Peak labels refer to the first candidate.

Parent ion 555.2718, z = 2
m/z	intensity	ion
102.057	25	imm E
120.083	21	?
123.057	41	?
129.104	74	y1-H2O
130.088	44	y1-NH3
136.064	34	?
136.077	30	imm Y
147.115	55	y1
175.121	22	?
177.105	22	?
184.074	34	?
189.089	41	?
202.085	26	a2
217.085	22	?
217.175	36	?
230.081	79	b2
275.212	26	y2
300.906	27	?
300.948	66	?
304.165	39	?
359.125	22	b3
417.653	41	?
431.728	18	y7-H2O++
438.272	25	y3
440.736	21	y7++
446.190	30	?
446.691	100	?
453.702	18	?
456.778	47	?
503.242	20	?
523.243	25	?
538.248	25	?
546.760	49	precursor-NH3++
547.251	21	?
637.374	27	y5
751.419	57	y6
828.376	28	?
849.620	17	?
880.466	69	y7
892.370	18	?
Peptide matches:
#1 NDENAQYKK (prob. 0.99)
Matched intensity: 45%
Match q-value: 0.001
Taxon: Leuconostoc gelidum
Neutral mass: 1108.529 Da
Termini: one end was not made by the enzyme

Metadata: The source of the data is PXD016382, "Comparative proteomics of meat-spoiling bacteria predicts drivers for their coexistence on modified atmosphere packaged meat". Proteins were subjected to digestion with trypsin. MS/MS on Q Exactive HF-X, fragmentation by HCD.